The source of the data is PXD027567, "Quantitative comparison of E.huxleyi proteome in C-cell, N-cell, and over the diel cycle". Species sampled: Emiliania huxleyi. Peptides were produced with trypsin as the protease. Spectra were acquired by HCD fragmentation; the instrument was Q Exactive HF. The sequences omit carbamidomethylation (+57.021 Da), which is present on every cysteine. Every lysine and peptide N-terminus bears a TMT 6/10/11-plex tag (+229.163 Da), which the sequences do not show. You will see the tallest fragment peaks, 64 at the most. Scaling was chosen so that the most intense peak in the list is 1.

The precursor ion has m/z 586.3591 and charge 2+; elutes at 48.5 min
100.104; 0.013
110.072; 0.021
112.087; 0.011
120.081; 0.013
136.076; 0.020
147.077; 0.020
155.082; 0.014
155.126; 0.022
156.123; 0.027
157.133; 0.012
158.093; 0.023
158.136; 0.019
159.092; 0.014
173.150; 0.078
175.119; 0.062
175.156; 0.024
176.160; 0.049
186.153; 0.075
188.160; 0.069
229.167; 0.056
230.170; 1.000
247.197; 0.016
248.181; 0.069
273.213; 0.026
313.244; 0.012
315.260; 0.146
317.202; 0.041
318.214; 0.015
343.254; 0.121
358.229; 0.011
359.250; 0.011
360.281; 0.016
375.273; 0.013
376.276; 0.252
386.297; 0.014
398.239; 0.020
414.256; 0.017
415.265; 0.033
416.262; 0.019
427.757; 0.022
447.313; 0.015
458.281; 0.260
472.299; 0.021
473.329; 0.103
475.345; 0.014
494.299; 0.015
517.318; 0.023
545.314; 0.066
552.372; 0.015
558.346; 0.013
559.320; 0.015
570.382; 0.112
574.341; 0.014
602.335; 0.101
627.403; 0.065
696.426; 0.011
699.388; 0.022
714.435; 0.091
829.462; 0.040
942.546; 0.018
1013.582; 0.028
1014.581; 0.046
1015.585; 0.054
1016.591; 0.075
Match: IDSGPPK, 0.99
Modifications: only the fixed ones
Elemental formula: C47[13C]8H92N10[15N]2O15
Bond coverage: 6 of 6
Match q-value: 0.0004
Residues whose order the peaks leave open: none
Peak annotations: 230.170 tag ion, 315.260 a1, 343.254 b1, 359.250 y1-17, 376.276 y1, 458.281 b2, 473.329 y2, 517.318 a3, 545.314 b3, 552.372 y3-18, 570.382 y3, 574.341 a4, 602.335 b4, 627.403 y4, 696.426 y5-18, 699.388 b5, 714.435 y5, 829.462 y6